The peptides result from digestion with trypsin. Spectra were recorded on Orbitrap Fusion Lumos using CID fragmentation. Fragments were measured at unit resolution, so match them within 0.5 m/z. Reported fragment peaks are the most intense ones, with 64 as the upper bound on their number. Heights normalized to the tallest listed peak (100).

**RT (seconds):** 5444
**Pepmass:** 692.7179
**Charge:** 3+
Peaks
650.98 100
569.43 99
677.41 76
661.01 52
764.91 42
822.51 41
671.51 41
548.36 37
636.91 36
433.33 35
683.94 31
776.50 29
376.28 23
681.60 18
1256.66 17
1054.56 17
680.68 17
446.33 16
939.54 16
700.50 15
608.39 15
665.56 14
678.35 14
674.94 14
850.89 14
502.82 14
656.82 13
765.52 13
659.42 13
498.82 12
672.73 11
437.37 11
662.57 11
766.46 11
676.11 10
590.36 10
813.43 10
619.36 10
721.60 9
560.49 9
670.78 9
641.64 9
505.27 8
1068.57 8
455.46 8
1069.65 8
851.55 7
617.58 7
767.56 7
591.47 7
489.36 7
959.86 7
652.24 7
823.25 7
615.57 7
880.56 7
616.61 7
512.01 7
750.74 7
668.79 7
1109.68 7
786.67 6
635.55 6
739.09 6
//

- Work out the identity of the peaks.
  650.98 = b9(2+) | 569.43 = b8(2+) | 677.41 = y4 | 764.91 = b11(2+) | 822.51 = b12(2+) | 548.36 = y3 | 433.33 = y2 | 776.50 = y5 | 376.28 = y1 | 1054.56 = y7 | 939.54 = y6 | 700.50 = b10(2+) | 608.39 = b3 | 850.89 = b13(2+) | 502.82 = b7-H2O(2+) | 659.42 = y4-H2O | 590.36 = b3-H2O | 813.43 = b12-H2O(2+) | 721.60 = b4 | 560.49 = b8-H2O(2+) | 455.46 = b6(2+) | 512.01 = b7(2+)

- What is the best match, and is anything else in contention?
  (+229.16)-IQHLSTIDYVEDGK(+229.16)
ID confidence: 0.99

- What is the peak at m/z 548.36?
  m/z 548.36: y3, the last 3 residues (DGK), charge 1+.

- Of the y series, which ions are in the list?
  y1, y2, y3, y4, y5, y6 and y7.

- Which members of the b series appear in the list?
  b3, b4, b6, b7, b8, b9, b10, b11, b12 and b13.